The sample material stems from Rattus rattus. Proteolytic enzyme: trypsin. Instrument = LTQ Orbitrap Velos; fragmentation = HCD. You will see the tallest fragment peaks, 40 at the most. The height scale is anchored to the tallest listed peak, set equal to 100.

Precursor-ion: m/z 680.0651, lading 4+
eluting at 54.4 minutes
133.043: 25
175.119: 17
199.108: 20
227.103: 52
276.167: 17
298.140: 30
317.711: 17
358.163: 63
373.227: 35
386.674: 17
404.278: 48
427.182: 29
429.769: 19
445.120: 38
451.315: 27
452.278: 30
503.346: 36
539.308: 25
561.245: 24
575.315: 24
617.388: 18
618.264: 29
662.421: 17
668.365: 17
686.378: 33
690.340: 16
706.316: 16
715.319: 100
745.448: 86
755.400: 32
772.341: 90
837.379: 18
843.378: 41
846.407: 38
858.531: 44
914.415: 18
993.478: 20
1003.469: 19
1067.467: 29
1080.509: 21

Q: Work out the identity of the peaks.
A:
mz,ion
715.319,y6
772.341,y7
358.163,y6(2+)
227.103,internal-PE
843.378,y8
846.407,b4
686.378,b3
452.278,b1
298.140,internal-PEA
618.264,y5
427.182,internal-EPEA
133.043,imm C(cam)
539.308,b2
561.245,y4
1080.509,b6
199.108,internal-PE-CO
993.478,b5
914.415,y9
386.674,y7(2+)
175.119,y1
668.365,b3-H2O
706.316,y14(2+)

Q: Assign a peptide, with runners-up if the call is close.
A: (itraq8)-FSFC(cam)FSPEPEAEAAAGPGPC(cam)ER
How sure: very high, 99%

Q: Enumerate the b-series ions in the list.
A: b1, b2, b3, b4, b5 and b6.

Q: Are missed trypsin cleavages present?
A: No.